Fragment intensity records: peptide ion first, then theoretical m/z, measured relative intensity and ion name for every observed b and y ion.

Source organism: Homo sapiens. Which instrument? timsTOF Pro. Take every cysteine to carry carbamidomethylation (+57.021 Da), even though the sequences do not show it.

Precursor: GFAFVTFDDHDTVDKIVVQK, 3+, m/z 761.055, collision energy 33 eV
205.097 386 b2
275.171 259 y2
276.134 915 b3
374.240 571 y3
415.261 307 y7²⁺
423.203 650 b4
464.795 254 y8²⁺
473.308 222 y4
515.319 370 y9²⁺
522.271 539 b5
586.392 201 y5
623.319 312 b6
641.362 613 y11²⁺
698.875 402 y12²⁺
714.487 291 y6
756.389 698 y13²⁺
829.514 111 y7
829.923 555 y14²⁺
880.447 999 y15²⁺
928.583 111 y8
929.981 634 y16²⁺
1003.515 941 y17²⁺
1003.997 544 b18²⁺
1029.630 444 y9
1039.034 486 y18²⁺
1137.500 174 b10
1144.657 365 y10
1281.716 185 y11
1452.643 106 b13
1567.670 222 b14

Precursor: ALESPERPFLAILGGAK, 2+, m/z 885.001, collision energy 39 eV
275.171 307 y3
332.193 999 y4
445.277 461 y5
558.361 359 y6
627.298 295 b6
629.398 295 y7
742.482 307 y8
783.400 500 b7
986.603 115 y10
1140.605 359 b10
1211.642 115 b11
1324.726 295 b12
1622.890 295 b16

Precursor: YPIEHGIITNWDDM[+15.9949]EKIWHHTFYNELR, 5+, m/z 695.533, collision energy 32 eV
288.203 440 y2
417.246 376 y3
540.267 591 y8²⁺
569.798 999 b10²⁺
608.797 677 y9²⁺
694.352 440 y5
697.330 601 b6
758.378 569 y11²⁺
810.414 215 b7
841.420 215 y6
851.383 279 b14²⁺
923.499 258 b8
942.468 97 y7
960.465 483 y14²⁺
1017.978 118 y15²⁺
1024.546 505 b9
1075.492 419 y16²⁺
1079.527 537 y8
1138.589 226 b10
1225.553 440 y18²⁺
1402.665 311 y10

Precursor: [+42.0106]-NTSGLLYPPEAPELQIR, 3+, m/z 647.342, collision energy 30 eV
258.108 624 b2
478.264 702 y8²⁺
526.790 999 y9²⁺
628.330 500 b6
713.390 593 y12²⁺
888.446 515 b8

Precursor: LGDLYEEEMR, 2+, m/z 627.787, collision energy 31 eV
171.113 39 b2
286.140 475 b3
306.159 150 y2
399.224 107 b4
435.202 198 y3
562.287 115 b5
564.245 243 y4
691.330 58 b6
693.287 895 y5
820.372 8 b7
856.351 999 y6
949.415 23 b8
969.435 290 y7
1080.455 59 b9
1084.462 191 y8
1141.483 301 y9